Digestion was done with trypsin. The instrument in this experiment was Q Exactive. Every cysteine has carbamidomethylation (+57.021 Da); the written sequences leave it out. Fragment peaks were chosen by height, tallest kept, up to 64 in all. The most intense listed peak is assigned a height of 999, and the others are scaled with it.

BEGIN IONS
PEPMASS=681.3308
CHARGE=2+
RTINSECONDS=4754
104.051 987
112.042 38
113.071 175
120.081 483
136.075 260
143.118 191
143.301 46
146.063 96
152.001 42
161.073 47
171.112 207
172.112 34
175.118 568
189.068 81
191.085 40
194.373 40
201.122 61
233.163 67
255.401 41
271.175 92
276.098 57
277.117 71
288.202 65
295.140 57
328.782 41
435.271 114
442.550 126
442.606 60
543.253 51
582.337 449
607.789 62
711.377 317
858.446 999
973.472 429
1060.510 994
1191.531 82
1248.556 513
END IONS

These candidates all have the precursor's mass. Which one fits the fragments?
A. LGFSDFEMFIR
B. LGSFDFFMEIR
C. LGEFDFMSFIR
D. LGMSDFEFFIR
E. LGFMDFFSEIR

D, namely LGMSDFEFFIR. How many b and y ions match? 6 for A, 5 for B, 6 for C, 11 for D and 5 for E.

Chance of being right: 99%
Annotation:
mz,ion
104.051,immonium M
120.081,immonium F
143.118,a2
161.073,internal-GM-28
171.112,b2
175.118,y1
189.068,internal-GM
271.175,y2-17
276.098,internal-GMS
277.117,internal-FE
288.202,y2
295.140,internal-FF
435.271,y3
582.337,y4
711.377,y5
858.446,y6
973.472,y7
1060.510,y8
1191.531,y9
1248.556,y10